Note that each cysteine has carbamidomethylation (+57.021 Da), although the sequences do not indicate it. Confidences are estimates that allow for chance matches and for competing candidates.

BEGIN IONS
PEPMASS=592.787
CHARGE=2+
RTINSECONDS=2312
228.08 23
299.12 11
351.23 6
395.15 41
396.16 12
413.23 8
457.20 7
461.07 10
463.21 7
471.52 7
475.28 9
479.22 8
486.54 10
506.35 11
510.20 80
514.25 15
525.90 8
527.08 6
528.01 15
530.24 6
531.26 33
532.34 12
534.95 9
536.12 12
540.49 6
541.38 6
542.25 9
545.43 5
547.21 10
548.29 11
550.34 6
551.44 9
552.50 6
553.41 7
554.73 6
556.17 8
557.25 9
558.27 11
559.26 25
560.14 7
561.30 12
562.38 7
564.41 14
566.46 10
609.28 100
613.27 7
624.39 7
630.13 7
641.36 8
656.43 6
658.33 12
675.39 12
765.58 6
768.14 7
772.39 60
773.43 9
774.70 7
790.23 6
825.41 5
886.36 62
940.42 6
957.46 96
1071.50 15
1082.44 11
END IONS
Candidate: INANYVDGYR
Assignment confidence: 99%
Monoisotopic mass: 1183.5622 Da; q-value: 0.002; Cleavage: one end was not made by the enzyme
Fragment assignments:
228.08,b2
299.12,b3
395.15,y3
413.23,b4
479.22,y8++
510.20,y4
548.29,a5
558.27,b5-H2O
559.26,b5-NH3
560.14,b5-NH3 isotope
609.28,y5
658.33,b6-NH3
675.39,b6
772.39,y6
773.43,y6 isotope
790.23,b7
886.36,y7
940.42,y8-NH3
957.46,y8
1071.50,y9

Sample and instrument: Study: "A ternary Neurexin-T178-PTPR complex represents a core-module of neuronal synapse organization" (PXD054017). The study covers Mus musculus and Rattus norvegicus. The sample: material: brain membrane fraction; treatment: affinity purification with anti-PTPRS; method: Orbitrap Elite, CID top10. The proteins underwent trypsin digestion. Peptides were fragmented with CID. Fragment tolerance: 0.5 m/z.